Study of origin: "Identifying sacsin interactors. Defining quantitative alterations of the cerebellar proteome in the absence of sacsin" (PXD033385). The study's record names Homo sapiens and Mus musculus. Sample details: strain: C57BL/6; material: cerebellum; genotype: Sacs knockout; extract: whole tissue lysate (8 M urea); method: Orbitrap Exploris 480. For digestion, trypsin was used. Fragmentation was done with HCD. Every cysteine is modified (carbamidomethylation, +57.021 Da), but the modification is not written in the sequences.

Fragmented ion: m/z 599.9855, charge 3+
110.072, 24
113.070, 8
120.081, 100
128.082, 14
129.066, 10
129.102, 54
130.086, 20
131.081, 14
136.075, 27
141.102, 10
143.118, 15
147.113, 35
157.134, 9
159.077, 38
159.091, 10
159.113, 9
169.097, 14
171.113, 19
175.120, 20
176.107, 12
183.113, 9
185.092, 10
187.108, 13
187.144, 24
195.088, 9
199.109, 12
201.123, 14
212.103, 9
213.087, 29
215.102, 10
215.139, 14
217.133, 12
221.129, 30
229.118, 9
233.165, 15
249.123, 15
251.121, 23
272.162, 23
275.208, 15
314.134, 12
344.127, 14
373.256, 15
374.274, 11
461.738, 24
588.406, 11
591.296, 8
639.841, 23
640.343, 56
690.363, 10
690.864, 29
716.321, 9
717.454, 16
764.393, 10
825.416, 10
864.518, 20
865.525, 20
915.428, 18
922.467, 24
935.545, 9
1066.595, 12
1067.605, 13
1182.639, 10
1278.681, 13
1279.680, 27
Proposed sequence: TGLFTPDMAFETIVKK - 0.99
PTMs: none
Matched intensity: 41%
Cleavages seen: 12 of 15
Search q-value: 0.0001
Peak identities:
  120.081 F immonium
  129.102 y1-H2O
  130.086 y1-NH3
  131.081 a2
  147.113 y1
  159.077 b2
  272.162 b3
  275.208 y2
  314.134 internal TPD
  344.127 internal PDM
  374.274 y3
  588.406 y5
  639.841 y11(2+)
  690.363 y12(2+)
  717.454 y6
  864.518 y7
  865.525 y7 iso1
  935.545 y8
  1066.595 y9
  1067.605 y9 iso1
  1278.681 y11